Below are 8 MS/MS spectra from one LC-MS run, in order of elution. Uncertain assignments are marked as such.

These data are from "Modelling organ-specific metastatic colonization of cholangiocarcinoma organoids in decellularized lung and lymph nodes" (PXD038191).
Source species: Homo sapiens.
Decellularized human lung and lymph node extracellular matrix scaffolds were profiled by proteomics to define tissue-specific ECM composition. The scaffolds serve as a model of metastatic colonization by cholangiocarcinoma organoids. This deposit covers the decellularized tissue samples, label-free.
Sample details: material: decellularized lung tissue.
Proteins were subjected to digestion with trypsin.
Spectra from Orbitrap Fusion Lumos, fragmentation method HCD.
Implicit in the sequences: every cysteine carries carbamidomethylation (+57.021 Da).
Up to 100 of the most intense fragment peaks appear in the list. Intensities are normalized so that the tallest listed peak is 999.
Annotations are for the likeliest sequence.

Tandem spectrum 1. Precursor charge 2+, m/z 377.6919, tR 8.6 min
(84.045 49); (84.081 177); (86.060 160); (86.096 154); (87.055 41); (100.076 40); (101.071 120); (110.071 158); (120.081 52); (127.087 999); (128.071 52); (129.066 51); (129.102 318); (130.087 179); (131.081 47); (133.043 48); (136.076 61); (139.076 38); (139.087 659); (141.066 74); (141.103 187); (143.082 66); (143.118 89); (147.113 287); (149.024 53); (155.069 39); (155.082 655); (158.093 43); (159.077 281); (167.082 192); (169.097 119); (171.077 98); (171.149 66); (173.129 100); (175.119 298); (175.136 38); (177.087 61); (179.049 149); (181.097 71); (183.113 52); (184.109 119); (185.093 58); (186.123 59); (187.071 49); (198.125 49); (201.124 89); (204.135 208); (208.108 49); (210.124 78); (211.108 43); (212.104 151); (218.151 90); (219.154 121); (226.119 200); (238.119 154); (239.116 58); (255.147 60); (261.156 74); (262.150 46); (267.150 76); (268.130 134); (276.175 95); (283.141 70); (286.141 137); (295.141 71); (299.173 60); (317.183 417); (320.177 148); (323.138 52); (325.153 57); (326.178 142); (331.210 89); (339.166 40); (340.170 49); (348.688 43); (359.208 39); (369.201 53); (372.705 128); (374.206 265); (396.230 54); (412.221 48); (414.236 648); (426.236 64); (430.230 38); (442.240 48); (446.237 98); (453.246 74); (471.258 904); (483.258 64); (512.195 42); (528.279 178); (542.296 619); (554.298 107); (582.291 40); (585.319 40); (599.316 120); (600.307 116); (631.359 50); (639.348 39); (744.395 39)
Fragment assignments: 147.11 is y1+ | 204.14 is y2+ | 317.18 is y3+ | 414.24 is y4+ | 471.26 is y5+ | 171.08 is b2+ | 129.10 is y1-H2O+ | 130.09 is y1-NH3+ | 186.12 is y2-H2O+ | 299.17 is y3-H2O+ | 323.14 is b4-H2O+ | 143.08 is a2+ | 268.13 is internal P(+15.99)GP | 325.15 is internal GPP(+15.99)G | 84.08 is immonium K-NH3
Rank 1: GP(+15.99)P(+15.99)GPP(+15.99)GK
Estimated confidence: weak, 55%
Other candidates: GPP(+15.99)GP(+15.99)P(+15.99)GK [very weak, 20%]; anything else [very weak, 25%]
Too few site-determining ions to place the modification firmly.
Precursor neutral mass: 753.369 Da

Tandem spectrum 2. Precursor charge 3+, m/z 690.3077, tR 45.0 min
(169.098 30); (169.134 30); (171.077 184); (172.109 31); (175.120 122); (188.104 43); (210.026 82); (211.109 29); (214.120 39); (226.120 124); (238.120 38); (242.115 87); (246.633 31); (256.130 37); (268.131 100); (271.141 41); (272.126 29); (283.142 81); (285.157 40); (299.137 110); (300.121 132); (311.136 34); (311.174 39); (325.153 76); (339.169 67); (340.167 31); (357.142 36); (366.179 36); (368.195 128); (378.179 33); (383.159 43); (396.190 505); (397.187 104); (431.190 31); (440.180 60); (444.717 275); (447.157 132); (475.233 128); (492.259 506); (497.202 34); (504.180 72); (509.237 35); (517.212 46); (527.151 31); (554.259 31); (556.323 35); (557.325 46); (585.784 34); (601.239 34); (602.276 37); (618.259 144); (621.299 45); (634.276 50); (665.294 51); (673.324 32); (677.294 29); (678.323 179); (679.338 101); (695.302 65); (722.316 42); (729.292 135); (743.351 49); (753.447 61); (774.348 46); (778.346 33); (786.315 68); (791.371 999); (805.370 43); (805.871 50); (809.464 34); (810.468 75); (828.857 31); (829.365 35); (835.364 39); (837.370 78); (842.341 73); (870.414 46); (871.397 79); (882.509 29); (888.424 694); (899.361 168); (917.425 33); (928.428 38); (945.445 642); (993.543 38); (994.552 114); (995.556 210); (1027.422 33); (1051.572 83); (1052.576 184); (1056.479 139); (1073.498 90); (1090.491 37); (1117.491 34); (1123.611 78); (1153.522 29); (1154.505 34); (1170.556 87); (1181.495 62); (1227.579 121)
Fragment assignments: 175.12 is y1+ | 492.26 is y4+ | 246.63 is y4++ | 621.30 is y5+ | 678.32 is y6+ | 791.37 is y7+ | 888.42 is y8+ | 444.72 is y8++ | 945.45 is y9+ | 1073.50 is y10+ | 1170.56 is y11+ | 585.78 is y11++ | 1227.58 is y12+ | 837.37 is y16++ | 171.08 is b2+ | 268.13 is b3+ | 325.15 is b4+ | 396.19 is b5+ | 509.24 is b6+ | 695.30 is b8+ | 842.34 is b9+ | 899.36 is b10+ | 1181.50 is b13+ | 475.23 is y4-NH3+ | 238.12 is y4-NH3++ | 774.35 is y7-NH3+ | 870.41 is y8-H2O+ | 871.40 is y8-NH3+ | 928.43 is y9-NH3+ | 1056.48 is y10-NH3+ | 805.37 is y16-CH4SO++ | 828.86 is y16-NH3++ | 378.18 is b5-H2O+ | 677.29 is b8-H2O+ | 835.36 is b10-CH4SO+ | 1117.49 is b13-CH4SO+ | 368.20 is a5+ | 211.11 is internal P(+15.99)P | 226.12 is internal PQ | 242.12 is internal GAP(+15.99) | 283.14 is internal GPQ | 299.14 is internal GAP(+15.99)G | 300.12 is internal P(+15.99)GE | 339.17 is internal P(+15.99)PGA | 357.14 is internal GEP(+15.99)G | 447.16 is internal P(+15.99)GEM(+15.99) | 504.18 is internal P(+15.99)GEM(+15.99)G | 805.87 is y16-CH4SO++ isotope | 829.37 is y16-NH3++ isotope
Rank 1: GP(+15.99)PGAP(+15.99)GEM(+15.99)GPQGPP(+15.99)GEP(+15.99)GFR
Estimated confidence: weak, 40%
Other candidates: GPP(+15.99)GAP(+15.99)GEM(+15.99)GPQGPP(+15.99)GEP(+15.99)GFR [very weak, 30%]; anything else [very weak, 30%]
Too few site-determining ions to place the modification firmly.
Precursor neutral mass: 2067.901 Da

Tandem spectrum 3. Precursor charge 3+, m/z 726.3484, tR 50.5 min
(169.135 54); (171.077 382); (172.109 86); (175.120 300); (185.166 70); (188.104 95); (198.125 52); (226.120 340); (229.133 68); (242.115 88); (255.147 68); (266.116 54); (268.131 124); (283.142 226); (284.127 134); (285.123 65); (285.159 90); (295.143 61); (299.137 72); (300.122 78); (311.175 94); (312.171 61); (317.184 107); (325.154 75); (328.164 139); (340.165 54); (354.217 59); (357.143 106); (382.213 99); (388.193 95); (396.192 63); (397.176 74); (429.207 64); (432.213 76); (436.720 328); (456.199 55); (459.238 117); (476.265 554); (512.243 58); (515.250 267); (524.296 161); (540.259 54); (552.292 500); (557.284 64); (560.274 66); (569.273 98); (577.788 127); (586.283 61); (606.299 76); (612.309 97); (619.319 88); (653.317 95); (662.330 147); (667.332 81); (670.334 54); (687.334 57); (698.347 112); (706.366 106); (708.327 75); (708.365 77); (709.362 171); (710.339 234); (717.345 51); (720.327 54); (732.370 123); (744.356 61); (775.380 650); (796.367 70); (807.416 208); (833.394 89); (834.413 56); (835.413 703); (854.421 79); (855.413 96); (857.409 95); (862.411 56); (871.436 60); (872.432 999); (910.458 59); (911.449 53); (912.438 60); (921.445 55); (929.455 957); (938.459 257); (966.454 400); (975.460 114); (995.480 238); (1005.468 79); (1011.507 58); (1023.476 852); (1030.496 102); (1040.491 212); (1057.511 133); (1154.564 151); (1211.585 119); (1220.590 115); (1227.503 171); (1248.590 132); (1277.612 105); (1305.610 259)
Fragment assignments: 175.12 is y1+ | 476.27 is y4+ | 662.33 is y6+ | 775.38 is y7+ | 388.19 is y7++ | 872.43 is y8+ | 436.72 is y8++ | 929.46 is y9+ | 1057.51 is y10+ | 1154.56 is y11+ | 577.79 is y11++ | 1211.59 is y12+ | 606.30 is y12++ | 552.29 is b6+ | 706.37 is b8+ | 835.41 is b9+ | 966.45 is b10+ | 1023.48 is b11+ | 512.24 is b11++ | 1248.59 is b13+ | 1305.61 is b14+ | 459.24 is y4-NH3+ | 854.42 is y8-H2O+ | 855.41 is y8-NH3+ | 911.45 is y9-H2O+ | 1040.49 is y10-NH3+ | 569.27 is y11-NH3++ | 1005.47 is b11-H2O+ | 524.30 is a6+ | 807.42 is a9+ | 938.46 is a10+ | 995.48 is a11+ | 1220.59 is a13+ | 1277.61 is a14+ | 171.08 is internal P(+15.99)G | 198.13 is internal PQ-CO | 226.12 is internal PQ | 242.12 is internal P(+15.99)GA | 266.12 is internal PGE-H2O | 268.13 is internal GPP(+15.99) | 283.14 is internal GPQ | 284.13 is internal PGE | 300.12 is internal P(+15.99)GE | 325.15 is internal GPP(+15.99)G | 340.17 is internal GPQG | 396.19 is internal QGPP(+15.99) | 397.18 is internal PP(+15.99)GE
Rank 1: RGPP(+15.99)GAPGEMGPQGPP(+15.99)GEPGFR
Estimated confidence: moderate, 70%
Other candidates: anything else [very weak, 30%]
Precursor neutral mass: 2176.023 Da

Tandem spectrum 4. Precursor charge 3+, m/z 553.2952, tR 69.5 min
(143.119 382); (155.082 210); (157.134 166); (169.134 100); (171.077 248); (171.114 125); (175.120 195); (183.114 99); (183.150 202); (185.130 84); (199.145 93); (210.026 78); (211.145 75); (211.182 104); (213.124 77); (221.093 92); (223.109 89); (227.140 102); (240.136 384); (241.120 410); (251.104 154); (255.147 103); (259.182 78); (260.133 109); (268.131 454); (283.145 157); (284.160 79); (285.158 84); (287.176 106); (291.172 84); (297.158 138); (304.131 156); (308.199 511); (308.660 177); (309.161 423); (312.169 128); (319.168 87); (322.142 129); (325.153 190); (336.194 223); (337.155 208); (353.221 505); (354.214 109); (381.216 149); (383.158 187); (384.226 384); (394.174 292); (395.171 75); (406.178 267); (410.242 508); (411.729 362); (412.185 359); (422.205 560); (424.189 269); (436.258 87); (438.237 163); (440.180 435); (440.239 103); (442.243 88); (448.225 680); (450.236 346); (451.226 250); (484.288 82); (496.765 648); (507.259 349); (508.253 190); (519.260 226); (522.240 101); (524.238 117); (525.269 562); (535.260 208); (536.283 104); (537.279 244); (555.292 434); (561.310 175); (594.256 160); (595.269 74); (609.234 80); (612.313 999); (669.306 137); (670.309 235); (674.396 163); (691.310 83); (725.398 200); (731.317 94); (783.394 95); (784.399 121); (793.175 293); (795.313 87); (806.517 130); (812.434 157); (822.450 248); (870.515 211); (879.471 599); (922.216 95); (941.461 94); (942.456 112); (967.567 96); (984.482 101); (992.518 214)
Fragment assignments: 448.23 is y4+ | 561.31 is y5+ | 674.40 is y6+ | 870.52 is y8+ | 967.57 is y9+ | 484.29 is y9++ | 424.19 is b5+ | 594.26 is b7+ | 691.31 is b8+ | 984.48 is b11+ | 406.18 is b5-H2O+
Rank 1: GDPGPP(+15.99)GPPPVILP(+15.99)GMK
Estimated confidence: very weak, 20%
Other candidates: GDP(+15.99)GPPGPPPVILP(+15.99)GMK [very weak, 10%]; anything else [moderate, 70%]
Too few site-determining ions to place the modification firmly.
Precursor neutral mass: 1656.864 Da

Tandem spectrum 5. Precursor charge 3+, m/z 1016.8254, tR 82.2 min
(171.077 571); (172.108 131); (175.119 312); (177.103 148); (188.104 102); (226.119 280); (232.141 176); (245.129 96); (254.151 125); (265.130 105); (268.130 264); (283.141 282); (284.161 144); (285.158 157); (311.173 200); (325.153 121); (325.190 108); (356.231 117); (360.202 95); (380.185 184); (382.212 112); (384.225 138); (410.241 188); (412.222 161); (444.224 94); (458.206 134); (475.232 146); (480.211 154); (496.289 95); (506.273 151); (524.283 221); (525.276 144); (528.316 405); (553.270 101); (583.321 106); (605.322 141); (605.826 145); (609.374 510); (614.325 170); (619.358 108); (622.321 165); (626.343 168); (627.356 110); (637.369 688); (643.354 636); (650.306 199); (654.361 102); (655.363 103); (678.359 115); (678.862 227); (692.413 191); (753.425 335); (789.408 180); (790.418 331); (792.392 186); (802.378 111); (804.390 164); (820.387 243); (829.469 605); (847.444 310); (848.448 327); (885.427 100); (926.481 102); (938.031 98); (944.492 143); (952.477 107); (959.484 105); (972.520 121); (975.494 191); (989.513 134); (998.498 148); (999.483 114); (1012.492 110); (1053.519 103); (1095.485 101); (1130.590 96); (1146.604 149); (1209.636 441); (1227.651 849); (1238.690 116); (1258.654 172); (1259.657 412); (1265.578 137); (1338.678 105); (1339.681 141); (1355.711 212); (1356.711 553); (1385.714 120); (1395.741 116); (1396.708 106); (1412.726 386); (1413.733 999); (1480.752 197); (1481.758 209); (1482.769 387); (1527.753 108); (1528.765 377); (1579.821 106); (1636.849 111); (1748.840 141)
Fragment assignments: nothing assigned
Rank 1: unidentified
Precursor neutral mass: 3047.454 Da

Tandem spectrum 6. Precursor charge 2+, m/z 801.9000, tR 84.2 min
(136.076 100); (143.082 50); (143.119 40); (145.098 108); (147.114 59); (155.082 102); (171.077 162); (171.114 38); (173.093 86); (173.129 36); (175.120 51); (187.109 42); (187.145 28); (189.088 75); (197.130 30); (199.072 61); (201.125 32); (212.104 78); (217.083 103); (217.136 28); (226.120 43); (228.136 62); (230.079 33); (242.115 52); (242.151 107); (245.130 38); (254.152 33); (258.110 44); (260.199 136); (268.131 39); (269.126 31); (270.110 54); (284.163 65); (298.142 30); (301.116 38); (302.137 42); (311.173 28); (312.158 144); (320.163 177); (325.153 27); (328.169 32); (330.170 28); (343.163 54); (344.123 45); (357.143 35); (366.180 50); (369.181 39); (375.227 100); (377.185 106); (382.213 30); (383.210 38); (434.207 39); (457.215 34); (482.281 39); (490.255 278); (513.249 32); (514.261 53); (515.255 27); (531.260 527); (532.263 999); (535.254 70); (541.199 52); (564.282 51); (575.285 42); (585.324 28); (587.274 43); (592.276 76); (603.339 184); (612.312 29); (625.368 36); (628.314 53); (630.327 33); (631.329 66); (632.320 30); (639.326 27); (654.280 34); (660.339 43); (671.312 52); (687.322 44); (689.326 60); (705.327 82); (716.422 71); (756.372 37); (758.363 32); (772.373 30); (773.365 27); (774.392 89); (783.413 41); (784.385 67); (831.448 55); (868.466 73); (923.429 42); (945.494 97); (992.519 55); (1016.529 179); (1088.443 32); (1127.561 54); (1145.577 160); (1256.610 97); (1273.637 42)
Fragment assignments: 147.11 is y1+ | 260.20 is y2+ | 375.23 is y3+ | 490.26 is y4+ | 603.34 is y5+ | 716.42 is y6+ | 831.45 is y7+ | 945.49 is y8+ | 1016.53 is y9+ | 1145.58 is y10+ | 1273.64 is y11+ | 217.08 is b2+ | 330.17 is b3+ | 587.27 is b5+ | 1127.56 is y10-H2O+ | 564.28 is y10-H2O++ | 1256.61 is y11-NH3+ | 628.31 is y11-H2O++ | 199.07 is b2-H2O+ | 312.16 is b3-H2O+ | 189.09 is a2+ | 301.12 is internal AND | 343.16 is internal NDI
Rank 1: DTLQEANDILN(+0.98)N(+0.98)LK
Estimated confidence: very strong, 99%
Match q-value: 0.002; Precursor neutral mass: 1601.785 Da

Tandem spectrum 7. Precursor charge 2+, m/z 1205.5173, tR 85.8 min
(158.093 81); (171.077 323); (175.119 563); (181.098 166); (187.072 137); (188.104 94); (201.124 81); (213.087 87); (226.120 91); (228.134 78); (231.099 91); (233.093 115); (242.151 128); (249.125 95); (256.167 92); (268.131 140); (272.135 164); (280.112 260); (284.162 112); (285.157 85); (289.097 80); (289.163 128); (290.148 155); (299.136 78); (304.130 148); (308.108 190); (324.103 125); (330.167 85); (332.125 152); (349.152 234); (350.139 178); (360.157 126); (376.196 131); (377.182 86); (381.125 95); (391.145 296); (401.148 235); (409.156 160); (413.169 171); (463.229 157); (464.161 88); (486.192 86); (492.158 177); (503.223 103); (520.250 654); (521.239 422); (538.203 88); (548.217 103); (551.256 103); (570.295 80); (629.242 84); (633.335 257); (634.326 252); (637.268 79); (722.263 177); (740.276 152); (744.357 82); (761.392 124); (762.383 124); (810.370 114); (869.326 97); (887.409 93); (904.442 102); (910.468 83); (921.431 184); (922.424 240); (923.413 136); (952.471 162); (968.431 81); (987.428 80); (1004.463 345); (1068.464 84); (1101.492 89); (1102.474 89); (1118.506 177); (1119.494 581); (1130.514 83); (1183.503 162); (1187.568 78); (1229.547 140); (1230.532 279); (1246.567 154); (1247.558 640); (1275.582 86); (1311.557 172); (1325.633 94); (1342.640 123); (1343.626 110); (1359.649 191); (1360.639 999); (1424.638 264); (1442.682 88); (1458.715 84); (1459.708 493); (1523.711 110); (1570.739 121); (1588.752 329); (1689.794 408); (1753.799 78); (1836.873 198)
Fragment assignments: 175.12 is y1+ | 289.16 is y2+ | 376.20 is y3+ | 463.23 is y4+ | 520.25 is y5+ | 633.34 is y6+ | 761.39 is y7+ | 921.43 is y8+ | 1068.46 is y9+ | 1183.50 is y10+ | 1311.56 is y11+ | 1424.64 is y12+ | 1523.71 is y13+ | 1753.80 is y15+ | 187.07 is b2+ | 350.14 is b3+ | 158.09 is y1-NH3+ | 272.14 is y2-NH3+ | 503.22 is y5-NH3+ | 744.36 is y7-NH3+ | 1004.46 is y9-CH4SO+ | 1119.49 is y10-CH4SO+ | 1247.56 is y11-CH4SO+ | 1360.64 is y12-CH4SO+ | 1459.71 is y13-CH4SO+ | 1588.75 is y14-CH4SO+ | 1689.79 is y15-CH4SO+ | 1836.87 is y16-CH4SO+ | 332.13 is b3-H2O+ | 492.16 is b4-H2O+ | 740.28 is b6-H2O+ | 869.33 is b7-H2O+ | 330.17 is internal TEV | 381.13 is internal GYC | 391.15 is internal CFT-H2O | 409.16 is internal CFT | 538.20 is internal CFTE
Rank 1: EGYCFTEVLQN(+0.98)M(+15.99)CQIGSSNR
Estimated confidence: strong, 95%
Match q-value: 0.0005; Precursor neutral mass: 2409.020 Da

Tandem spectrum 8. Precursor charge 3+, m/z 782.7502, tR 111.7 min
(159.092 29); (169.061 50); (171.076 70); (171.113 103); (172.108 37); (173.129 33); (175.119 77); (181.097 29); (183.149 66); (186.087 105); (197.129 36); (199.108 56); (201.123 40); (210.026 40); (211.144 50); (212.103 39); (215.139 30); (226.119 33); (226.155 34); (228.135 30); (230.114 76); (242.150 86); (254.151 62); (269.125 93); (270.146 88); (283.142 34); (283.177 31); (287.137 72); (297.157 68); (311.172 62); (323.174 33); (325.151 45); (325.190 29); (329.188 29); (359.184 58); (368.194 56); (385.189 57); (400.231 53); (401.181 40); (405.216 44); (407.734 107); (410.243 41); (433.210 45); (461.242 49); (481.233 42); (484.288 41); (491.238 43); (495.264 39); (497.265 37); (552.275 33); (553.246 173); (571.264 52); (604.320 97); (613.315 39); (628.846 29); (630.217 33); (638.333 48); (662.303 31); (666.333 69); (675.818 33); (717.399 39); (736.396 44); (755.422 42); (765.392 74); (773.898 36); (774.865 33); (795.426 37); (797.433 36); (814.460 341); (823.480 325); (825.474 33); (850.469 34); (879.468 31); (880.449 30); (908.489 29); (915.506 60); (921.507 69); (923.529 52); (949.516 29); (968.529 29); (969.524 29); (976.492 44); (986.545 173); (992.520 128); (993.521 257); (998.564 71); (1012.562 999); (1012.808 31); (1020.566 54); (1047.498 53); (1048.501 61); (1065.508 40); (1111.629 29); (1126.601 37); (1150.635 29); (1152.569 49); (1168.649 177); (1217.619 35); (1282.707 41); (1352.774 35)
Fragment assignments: 175.12 is y1+ | 491.24 is y3+ | 604.32 is y4+ | 717.40 is y5+ | 814.46 is y6+ | 407.73 is y6++ | 915.51 is y7+ | 1012.56 is y8+ | 1111.63 is y9+ | 1168.65 is y10+ | 1352.77 is y12+ | 186.09 is b2+ | 287.14 is b3+ | 1065.51 is b10+ | 359.18 is y2-H2O+ | 797.43 is y6-NH3+ | 1150.64 is y10-H2O+ | 169.06 is b2-NH3+ | 269.13 is b3-H2O+ | 368.19 is b4-H2O+ | 1047.50 is b10-H2O+ | 242.15 is internal AIG | 254.15 is internal GVP | 159.09 is immonium W | 1048.50 is b10-H2O+ isotope
Rank 1: GQTVTFTCVAIGVPTPIINW(+15.99)R
Estimated confidence: moderate, 75%
Other candidates: anything else [very weak, 25%]
Precursor neutral mass: 2345.229 Da